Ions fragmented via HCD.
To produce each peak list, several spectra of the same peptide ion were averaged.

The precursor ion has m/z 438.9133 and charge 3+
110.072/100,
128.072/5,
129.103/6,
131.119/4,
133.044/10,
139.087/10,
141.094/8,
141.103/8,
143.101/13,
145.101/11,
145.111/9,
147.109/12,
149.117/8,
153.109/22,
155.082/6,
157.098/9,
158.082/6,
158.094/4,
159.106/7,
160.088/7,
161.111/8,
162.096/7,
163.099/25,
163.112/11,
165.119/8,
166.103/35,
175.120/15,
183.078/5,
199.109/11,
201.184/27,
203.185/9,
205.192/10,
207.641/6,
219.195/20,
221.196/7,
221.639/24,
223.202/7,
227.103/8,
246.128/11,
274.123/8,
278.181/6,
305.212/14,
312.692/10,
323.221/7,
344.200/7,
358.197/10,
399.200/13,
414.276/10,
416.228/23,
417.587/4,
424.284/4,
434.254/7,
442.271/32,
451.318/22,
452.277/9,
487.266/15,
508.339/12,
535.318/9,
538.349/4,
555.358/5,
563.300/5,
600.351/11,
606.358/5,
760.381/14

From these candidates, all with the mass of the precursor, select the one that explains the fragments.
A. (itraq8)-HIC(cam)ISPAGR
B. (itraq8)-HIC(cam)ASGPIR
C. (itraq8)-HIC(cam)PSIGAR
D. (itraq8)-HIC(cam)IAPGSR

(itraq8)-HIC(cam)IAPGSR, labeled D. The b and y ions that match come to 9 for A, 8 for B, 8 for C and 11 for D.

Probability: 99%
Identified fragments: {"175.120": "y1", "160.088": "y3^2+", "416.228": "y4", "487.266": "y5", "600.351": "y6", "760.381": "y7", "442.271": "b1", "221.639": "b1^2+", "555.358": "b2", "278.181": "b2^2+", "358.197": "b3^2+", "158.094": "y1-NH3", "399.200": "y4-NH3", "414.276": "a1", "110.072": "Imm-H", "133.044": "Imm-C(cam)", "305.212": "whole tag"}